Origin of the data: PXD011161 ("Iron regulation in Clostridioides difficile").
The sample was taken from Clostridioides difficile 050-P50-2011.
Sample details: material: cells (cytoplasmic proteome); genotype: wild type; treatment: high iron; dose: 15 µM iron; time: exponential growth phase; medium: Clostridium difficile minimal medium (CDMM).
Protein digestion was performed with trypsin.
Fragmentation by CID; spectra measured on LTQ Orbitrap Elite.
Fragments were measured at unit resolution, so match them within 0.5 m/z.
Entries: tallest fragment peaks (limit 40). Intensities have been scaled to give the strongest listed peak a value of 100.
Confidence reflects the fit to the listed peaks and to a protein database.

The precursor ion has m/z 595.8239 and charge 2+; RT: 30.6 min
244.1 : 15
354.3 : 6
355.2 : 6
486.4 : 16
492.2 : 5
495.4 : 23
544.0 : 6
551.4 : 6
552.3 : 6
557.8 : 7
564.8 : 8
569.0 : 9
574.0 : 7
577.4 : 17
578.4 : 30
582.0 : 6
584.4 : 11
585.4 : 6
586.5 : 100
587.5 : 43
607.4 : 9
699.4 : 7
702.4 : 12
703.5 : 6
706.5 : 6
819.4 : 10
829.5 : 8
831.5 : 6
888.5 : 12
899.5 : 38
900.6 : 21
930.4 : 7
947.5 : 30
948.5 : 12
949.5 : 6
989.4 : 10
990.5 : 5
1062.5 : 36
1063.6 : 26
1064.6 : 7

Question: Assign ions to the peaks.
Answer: 244.1 y2 +PK, 584.4 y5 +VIQ, 699.4 y6 +D, 899.5 y8 +AE, 1062.5 y9 +Y, 492.2 b4, 607.4 b5 +D, 706.5 b6 +V, 819.4 b7 +I, 947.5 b8 +Q, 930.4 b8-NH3, 586.5 parent-H2O²⁺, 900.6 y8 13C, 948.5 b8 13C, 1063.6 y9 13C

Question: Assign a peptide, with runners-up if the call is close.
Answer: KYAEDVIQPK
Probability correct: 99%

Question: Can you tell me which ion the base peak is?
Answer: The ion parent-H2O²⁺ gives the peak at m/z 586.5; it corresponds to the whole peptide after loss of water.

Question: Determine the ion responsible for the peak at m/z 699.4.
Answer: At m/z 699.4: y6, corresponding to the last 6 residues (DVIQPK), charge 1+.

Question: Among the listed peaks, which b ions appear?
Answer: b4, b5, b6, b7 and b8.